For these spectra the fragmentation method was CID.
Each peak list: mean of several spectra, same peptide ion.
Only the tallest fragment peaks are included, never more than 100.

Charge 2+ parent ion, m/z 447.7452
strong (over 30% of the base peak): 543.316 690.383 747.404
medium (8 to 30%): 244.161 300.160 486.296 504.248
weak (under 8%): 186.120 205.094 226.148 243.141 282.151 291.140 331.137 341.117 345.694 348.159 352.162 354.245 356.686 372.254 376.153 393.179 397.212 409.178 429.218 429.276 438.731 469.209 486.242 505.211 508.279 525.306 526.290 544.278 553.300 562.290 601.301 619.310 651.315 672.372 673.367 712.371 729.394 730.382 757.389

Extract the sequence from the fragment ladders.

Precursor at m/z 447.7452 and 2+, hence neutral mass 893.476 Da.

We read the y series from the C-terminus, starting from water plus a proton (19.018):
y2 244.161: +225.143 = a gap, perhaps K + P
y3 372.254: +128.093 = K
y4 429.276: +57.022 = G
y5 486.296: +57.020 = G
y6 543.316: +57.020 = G
y7 690.383: +147.067 = F
y8 747.404: +57.021 = G
The gap from the last y ion to the whole peptide (MH+) is 147.08, which corresponds to F

For the b series, read from the N-terminus and start from a proton (1.007):
b2 205.094: +204.087 = a gap, perhaps F + G
b3 352.162: +147.068 = F
b4 409.178: +57.016 = G
b(n) 651.315: +242.137 = a gap, perhaps E + L/I, or K + N
The whole peptide (MH+ - H2O) lies 225.16 above the last b ion, matching a gap, perhaps K + P

These steps get as far as FGFGGGK[225.143], leaving the gaps open.

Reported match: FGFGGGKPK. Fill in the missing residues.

Gap 225.143 -> PK (225.148)
The whole peptide comes to 893.476 Da, against 893.476 measured.

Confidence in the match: almost certain
Matched peaks:
internal GK	186.120
b(2)	205.094
y(2)-H2O	226.148
internal GGK	243.141
y(2)	244.161
internal GGGK	300.160
y(7)^2+	345.694
b(3)	352.162
y(3)-H2O	354.245
y(3)	372.254
b(4)	409.178
y(4)	429.276
p-H2O^2+	438.731
y(5)	486.296
b(6)-H2O	505.211
y(6)-NH3	526.290
y(6)	543.316
b(7)	651.315
y(7)	690.383
y(8)	747.404